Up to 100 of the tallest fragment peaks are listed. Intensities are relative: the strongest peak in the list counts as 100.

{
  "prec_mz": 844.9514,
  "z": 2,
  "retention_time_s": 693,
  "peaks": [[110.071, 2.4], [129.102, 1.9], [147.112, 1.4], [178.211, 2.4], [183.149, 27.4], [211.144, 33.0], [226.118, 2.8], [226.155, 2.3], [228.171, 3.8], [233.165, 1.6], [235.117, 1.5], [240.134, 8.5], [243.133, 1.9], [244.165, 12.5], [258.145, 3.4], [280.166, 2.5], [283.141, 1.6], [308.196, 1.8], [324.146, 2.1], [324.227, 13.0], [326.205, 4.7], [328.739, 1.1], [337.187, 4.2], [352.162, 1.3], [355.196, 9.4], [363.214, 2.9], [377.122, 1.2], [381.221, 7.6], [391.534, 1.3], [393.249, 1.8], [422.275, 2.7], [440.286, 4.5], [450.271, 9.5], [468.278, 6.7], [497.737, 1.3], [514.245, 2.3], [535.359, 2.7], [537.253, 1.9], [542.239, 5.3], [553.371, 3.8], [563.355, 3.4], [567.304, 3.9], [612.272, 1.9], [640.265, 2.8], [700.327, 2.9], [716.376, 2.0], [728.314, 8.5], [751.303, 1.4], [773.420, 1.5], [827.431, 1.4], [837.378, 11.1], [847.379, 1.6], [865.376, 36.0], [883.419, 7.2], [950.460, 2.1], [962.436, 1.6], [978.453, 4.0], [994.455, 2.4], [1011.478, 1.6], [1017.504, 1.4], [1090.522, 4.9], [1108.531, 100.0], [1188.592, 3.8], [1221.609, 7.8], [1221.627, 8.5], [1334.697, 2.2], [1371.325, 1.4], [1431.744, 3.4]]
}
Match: GSLPILPQGC[+57.0215]VWHPK
Match confidence: 0.99
PTMs: carbamidomethylation on C10 | Formula: C78H121N21O19S | Calculated monoisotopic mass: 1687.8868 Da | Precursor error: +0.8 ppm | Precursor neutral mass: 1687.888 Da
Assigned peaks:
110.071,imm H
129.102,y1-H2O
147.112,y1
183.149,int. LP-CO
211.144,int. LP
226.118,int. PQ
226.155,y2-H2O
235.117,int. HP
240.134,b3-H2O
244.165,y2
258.145,b3
283.141,int. PQG
324.146,int. WH
324.227,int. LPI
337.187,b4-H2O
355.196,b4
363.214,y3-H2O
381.221,y3
440.286,a5
450.271,b5-H2O
468.278,b5
497.737,y8-NH3^2
542.239,int. PQGC[+57.0215]V
563.355,b6-H2O
567.304,y4
716.376,y12^2
728.314,int. PQGC[+57.0215]VW
883.419,y7
994.455,y8-NH3
1011.478,y8
1108.531,y9
1221.627,y10
1334.697,y11
1431.744,y12

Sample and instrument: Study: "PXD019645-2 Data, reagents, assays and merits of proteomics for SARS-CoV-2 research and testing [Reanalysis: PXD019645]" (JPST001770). Proteolysis: trypsin. The measurements were made on Orbitrap Fusion Lumos.